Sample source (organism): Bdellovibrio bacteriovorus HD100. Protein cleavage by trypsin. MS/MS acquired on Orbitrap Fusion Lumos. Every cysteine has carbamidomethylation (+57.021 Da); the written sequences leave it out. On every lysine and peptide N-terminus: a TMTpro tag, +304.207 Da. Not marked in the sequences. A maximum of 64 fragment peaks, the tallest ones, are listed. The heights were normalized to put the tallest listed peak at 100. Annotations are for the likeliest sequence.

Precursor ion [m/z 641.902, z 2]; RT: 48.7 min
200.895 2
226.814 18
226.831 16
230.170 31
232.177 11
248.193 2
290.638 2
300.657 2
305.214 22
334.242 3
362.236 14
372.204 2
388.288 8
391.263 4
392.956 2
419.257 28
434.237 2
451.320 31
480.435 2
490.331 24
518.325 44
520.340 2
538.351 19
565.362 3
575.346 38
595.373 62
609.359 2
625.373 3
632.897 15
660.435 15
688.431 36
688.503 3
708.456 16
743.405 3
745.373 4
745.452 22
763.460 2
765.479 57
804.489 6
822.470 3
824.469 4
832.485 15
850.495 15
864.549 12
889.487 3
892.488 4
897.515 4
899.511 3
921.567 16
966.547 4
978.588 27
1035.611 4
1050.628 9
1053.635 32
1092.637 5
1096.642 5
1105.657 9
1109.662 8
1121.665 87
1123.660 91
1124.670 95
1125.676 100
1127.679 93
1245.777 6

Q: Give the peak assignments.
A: 451.32 (y1 +K), 538.35 (y2 +S), 595.37 (y3 +G), 708.46 (y4 +L), 765.48 (y5 +G), 864.55 (y6 +V), 921.57 (y7 +G), 362.24 (b1 +G), 419.26 (b2 +G), 518.33 (b3 +V), 575.35 (b4 +G), 688.43 (b5 +L), 745.45 (b6 +G), 832.49 (b7 +S), 520.34 (y2-H2O), 334.24 (a1), 391.26 (a2), 490.33 (a3), 660.44 (a5), 804.49 (a7), 632.90 (prec-H2O 2+), 305.21 (whole tag)

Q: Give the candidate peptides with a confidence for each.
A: GGVGLGSK, 99%